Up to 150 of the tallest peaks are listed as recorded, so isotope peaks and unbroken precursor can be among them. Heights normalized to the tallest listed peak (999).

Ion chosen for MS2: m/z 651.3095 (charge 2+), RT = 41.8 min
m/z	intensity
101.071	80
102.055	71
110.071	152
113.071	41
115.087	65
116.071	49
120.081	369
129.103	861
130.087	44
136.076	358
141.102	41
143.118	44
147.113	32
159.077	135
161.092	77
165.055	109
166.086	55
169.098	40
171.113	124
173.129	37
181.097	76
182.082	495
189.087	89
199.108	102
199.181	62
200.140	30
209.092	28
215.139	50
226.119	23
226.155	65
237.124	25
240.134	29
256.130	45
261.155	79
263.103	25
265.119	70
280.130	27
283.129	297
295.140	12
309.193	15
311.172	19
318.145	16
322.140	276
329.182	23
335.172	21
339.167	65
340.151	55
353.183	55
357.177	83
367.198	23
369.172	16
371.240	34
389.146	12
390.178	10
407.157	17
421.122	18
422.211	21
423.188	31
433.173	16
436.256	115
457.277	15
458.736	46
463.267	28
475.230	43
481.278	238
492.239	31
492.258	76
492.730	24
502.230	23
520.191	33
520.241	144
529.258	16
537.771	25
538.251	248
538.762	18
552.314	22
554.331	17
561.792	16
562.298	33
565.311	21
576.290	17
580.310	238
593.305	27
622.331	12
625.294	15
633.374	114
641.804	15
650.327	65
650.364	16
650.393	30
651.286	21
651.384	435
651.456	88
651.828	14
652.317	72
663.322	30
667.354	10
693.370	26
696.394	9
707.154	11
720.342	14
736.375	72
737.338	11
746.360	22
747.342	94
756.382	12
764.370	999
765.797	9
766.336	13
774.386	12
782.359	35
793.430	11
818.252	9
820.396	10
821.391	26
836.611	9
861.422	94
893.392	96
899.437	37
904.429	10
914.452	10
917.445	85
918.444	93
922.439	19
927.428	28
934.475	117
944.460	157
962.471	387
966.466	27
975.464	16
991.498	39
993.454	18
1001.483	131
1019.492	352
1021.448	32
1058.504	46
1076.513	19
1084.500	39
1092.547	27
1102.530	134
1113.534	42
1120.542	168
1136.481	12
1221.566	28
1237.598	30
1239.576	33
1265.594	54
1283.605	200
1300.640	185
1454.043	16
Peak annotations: y1 (182.082), y2 (283.129), y3 (340.151), y5 (538.251), y9 (966.466), y10 (1113.534), b2 (189.087), b4 (492.258), b5 (593.305), b7 (764.370), b8 (861.422), b9 (962.471), b10 (1019.492), b11 (1120.542), y2-H2O (265.119), y3-H2O (322.140), y4-H2O (423.188), y5-H2O (520.241), b3-H2O (318.145), b4-NH3 (475.230), b7-H2O (746.360), b7-NH3 (747.342), b8-H2O²⁺ (422.211), b9-H2O (944.460), b10-H2O (1001.483), b11-H2O (1102.530), a2 (161.092), a5 (565.311), a7 (736.375), a9 (934.475), a10 (991.498), a11 (1092.547), internal TG (159.077), internal PT-CO (171.113), internal PT-H2O (181.097), internal PT (199.108), internal PTG (256.130), internal PTGT (357.177), F immonium (120.081), Y immonium (136.076)
Candidate: TSFRTGNPTGTY
Certainty: 0.99
PTMs: none
Molecular formula: C56H84N16O20
Error: -0.3 ppm
Explained intensity: 52%
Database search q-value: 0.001
Observed mass: 1300.604 Da

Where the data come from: Species in the dataset: Homo sapiens and Human immunodeficiency virus 1. The study examines how HLA-C*12:02-restricted CD8+ T cells select an HIV-1 Pol escape mutant (PolV472A) and how KIR2DL2+ NK cells recognise cells infected with it. HLA class I immunopeptidomes were profiled from CD4.221-C*12:02 cells infected with wild-type NL4-3 or the PolV472A mutant virus, each sample split into odd and even HPLC fraction pools. The peptides were not produced by a protease digestion step. Instrument used: Q Exactive HF.